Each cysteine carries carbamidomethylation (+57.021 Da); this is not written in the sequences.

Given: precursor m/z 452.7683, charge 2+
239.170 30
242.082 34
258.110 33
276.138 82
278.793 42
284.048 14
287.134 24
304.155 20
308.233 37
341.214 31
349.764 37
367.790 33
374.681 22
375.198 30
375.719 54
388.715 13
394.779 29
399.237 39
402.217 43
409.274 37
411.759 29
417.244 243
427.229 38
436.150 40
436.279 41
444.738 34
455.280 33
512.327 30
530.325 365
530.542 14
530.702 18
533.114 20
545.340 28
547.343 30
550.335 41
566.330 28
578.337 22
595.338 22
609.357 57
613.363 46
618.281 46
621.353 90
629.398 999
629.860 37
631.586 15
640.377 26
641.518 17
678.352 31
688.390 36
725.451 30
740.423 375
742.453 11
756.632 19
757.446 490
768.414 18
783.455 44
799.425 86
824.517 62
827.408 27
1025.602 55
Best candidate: FQVELIR
Estimated probability: 45%
Alternatives: FQVLEIR [10%]; none of these [45%]
These differ by one swap of neighbours.
Peaks accounted for (best match): 276.14 (b2); 375.20 (b3); 455.28 (VELI internal); 512.33 (y4-H2O); 530.33 (y4); 629.40 (y5); 740.42 (y6-NH3); 757.45 (y6)

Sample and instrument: Digestion was done with trypsin. Instrument used: timsTOF Pro.